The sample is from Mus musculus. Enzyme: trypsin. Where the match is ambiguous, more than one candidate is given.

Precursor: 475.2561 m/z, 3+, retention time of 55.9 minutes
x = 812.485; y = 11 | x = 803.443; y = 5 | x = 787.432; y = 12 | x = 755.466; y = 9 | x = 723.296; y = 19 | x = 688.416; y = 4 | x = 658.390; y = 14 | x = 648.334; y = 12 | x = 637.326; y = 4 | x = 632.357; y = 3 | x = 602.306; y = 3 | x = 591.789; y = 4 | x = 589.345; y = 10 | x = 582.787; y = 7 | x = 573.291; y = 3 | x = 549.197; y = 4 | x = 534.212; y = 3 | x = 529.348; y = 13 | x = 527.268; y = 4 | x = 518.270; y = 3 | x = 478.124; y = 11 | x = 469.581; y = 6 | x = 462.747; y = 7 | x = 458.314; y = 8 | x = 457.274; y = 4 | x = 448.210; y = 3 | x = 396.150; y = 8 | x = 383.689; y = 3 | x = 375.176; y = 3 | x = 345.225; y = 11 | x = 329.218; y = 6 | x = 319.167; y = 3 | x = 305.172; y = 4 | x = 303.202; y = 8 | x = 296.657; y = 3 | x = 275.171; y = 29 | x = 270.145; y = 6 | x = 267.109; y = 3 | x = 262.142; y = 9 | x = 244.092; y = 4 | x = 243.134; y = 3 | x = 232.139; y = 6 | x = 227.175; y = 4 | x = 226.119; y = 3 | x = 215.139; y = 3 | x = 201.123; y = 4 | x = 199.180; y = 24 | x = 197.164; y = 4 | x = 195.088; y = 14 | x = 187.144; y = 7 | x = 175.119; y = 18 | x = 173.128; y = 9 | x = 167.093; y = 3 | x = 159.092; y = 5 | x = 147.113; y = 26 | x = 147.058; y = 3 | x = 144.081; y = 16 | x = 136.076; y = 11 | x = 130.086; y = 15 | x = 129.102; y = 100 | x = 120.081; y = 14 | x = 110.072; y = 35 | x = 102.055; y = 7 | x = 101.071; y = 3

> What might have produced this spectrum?
- KLEEHEEALLGR 99%

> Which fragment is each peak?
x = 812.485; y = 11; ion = none | x = 803.443; y = 5; ion = none | x = 787.432; y = 12; ion = y7 | x = 755.466; y = 9; ion = none | x = 723.296; y = 19; ion = none | x = 688.416; y = 4; ion = none | x = 658.390; y = 14; ion = y6 | x = 648.334; y = 12; ion = y11++ | x = 637.326; y = 4; ion = b5 | x = 632.357; y = 3; ion = none | x = 602.306; y = 3; ion = none | x = 591.789; y = 4; ion = y10++ | x = 589.345; y = 10; ion = none | x = 582.787; y = 7; ion = y10-H2O++ | x = 573.291; y = 3; ion = none | x = 549.197; y = 4; ion = none | x = 534.212; y = 3; ion = none | x = 529.348; y = 13; ion = y5 | x = 527.268; y = 4; ion = y9++ | x = 518.270; y = 3; ion = y9-H2O++ | x = 478.124; y = 11; ion = none | x = 469.581; y = 6; ion = precursor-NH3+++ | x = 462.747; y = 7; ion = y8++ | x = 458.314; y = 8; ion = y4 | x = 457.274; y = 4; ion = none | x = 448.210; y = 3; ion = b7++ | x = 396.150; y = 8; ion = internal EEH | x = 383.689; y = 3; ion = b6++ | x = 375.176; y = 3; ion = b6-NH3++ | x = 345.225; y = 11; ion = y3 | x = 329.218; y = 6; ion = none | x = 319.167; y = 3; ion = b5++ | x = 305.172; y = 4; ion = none | x = 303.202; y = 8; ion = none | x = 296.657; y = 3; ion = none | x = 275.171; y = 29; ion = none | x = 270.145; y = 6; ion = none | x = 267.109; y = 3; ion = none | x = 262.142; y = 9; ion = none | x = 244.092; y = 4; ion = none | x = 243.134; y = 3; ion = none | x = 232.139; y = 6; ion = y2 | x = 227.175; y = 4; ion = none | x = 226.119; y = 3; ion = none | x = 215.139; y = 3; ion = none | x = 201.123; y = 4; ion = none | x = 199.180; y = 24; ion = none | x = 197.164; y = 4; ion = none | x = 195.088; y = 14; ion = none | x = 187.144; y = 7; ion = none | x = 175.119; y = 18; ion = y1 | x = 173.128; y = 9; ion = none | x = 167.093; y = 3; ion = none | x = 159.092; y = 5; ion = none | x = 147.113; y = 26; ion = none | x = 147.058; y = 3; ion = none | x = 144.081; y = 16; ion = none | x = 136.076; y = 11; ion = none | x = 130.086; y = 15; ion = none | x = 129.102; y = 100; ion = none | x = 120.081; y = 14; ion = none | x = 110.072; y = 35; ion = immonium H | x = 102.055; y = 7; ion = immonium E | x = 101.071; y = 3; ion = none

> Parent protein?
Golgb1 protein (Golgb1, B2RWW2), residues 268 to 279.

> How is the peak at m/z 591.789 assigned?
The ion at m/z 591.789 is y10++, corresponding to the last 10 residues (EEHEEALLGR), charge 2+.

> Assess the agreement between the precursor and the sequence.
Since the calculated m/z is 475.2562, the error works out to -0.2 ppm.